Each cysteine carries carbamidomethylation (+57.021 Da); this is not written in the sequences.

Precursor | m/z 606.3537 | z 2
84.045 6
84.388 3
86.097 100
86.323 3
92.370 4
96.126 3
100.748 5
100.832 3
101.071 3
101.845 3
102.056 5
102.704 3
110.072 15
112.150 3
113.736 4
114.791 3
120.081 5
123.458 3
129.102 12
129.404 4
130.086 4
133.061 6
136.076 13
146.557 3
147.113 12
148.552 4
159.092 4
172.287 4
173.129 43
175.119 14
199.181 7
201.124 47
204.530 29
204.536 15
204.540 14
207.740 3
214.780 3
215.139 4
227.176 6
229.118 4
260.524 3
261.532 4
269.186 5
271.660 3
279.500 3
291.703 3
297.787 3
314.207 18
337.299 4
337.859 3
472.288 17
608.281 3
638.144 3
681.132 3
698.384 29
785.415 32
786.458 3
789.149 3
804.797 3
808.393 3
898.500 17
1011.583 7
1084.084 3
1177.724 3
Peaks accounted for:
m/z 175.119: y1 +R
m/z 472.288: y4 +PSL
m/z 698.384: y6 +PE
m/z 785.415: y7 +S
m/z 898.500: y8 +L
m/z 1011.583: y9 +I
m/z 201.124: b2 +SI
m/z 314.207: b3 +I
m/z 173.129: a2
m/z 199.181: int. II-CO
m/z 227.176: int. II
m/z 84.045: Imm-E-H2O
m/z 86.097: Imm-L/I
m/z 102.056: Imm-E
Proposed peptide: SIILSPEPSLR (near certain)
Modified residues: none; Formula: C54H94N14O17; Calculated monoisotopic mass: 1210.6921 Da; Precursor mass error: +0.6 ppm; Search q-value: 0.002; Observed mass: 1210.693 Da; Order not shown by the fragments: S1-I2, P6-E7, P8-L10

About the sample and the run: Digest: trypsin. The instrument in this experiment was Q Exactive.